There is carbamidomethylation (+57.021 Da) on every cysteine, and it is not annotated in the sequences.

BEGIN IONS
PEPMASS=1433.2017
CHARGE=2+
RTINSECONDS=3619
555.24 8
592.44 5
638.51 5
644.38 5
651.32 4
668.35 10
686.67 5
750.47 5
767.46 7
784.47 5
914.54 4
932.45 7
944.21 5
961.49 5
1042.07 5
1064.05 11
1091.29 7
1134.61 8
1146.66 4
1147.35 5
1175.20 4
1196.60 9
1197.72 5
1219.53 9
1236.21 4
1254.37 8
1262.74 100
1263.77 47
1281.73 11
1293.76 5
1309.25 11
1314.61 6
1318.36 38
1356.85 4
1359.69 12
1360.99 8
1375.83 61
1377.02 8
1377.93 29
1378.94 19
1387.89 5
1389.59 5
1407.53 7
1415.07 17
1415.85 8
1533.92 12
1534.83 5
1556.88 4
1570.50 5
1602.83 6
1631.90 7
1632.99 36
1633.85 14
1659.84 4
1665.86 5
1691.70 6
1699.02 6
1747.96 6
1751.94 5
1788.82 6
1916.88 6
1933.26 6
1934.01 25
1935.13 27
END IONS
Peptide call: NDENVLVFGEDVGVN[Deamidated]GGVFRATEGLQK isolated at M+1 [medium, 65%] or NDEN[Deamidated]VLVFGEDVGVN[Deamidated]GGVFRATEGLQK [very low, 10%] or N[Deamidated]DENVLVFGEDVGVN[Deamidated]GGVFRATEGLQK [very low, 5%]
Precursor neutral mass: 2864.389 Da (M+1 peak)
Identified fragments for the leading candidate:
m/z 555.24: b5-NH3
m/z 668.35: b6-NH3
m/z 767.46: b7-NH3
m/z 784.47: b7
m/z 914.54: b8-NH3
m/z 1147.35: y22^2
m/z 1196.60: y23^2
m/z 1262.74: y12
m/z 1263.77: y12+i
m/z 1309.25: y25-H2O^2
m/z 1314.61: b12-NH3
m/z 1318.36: y25^2
m/z 1359.69: b26^2 or y13-H2O
m/z 1375.83: y26^2
m/z 1377.93: y13
m/z 1378.94: y13+i
m/z 1533.92: y15
m/z 1534.83: y15+i
m/z 1602.83: b15
m/z 1631.90: a16
m/z 1632.99: y16
m/z 1633.85: y16+i
m/z 1659.84: b16
m/z 1747.96: y17
m/z 1934.01: y19
m/z 1935.13: y19+i

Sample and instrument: The sample derives from Bacillus subtilis subsp. subtilis str. 168. The proteins had been digested by trypsin. Fragmentation was done with CID. Fragment m/z values are accurate only to about 0.5.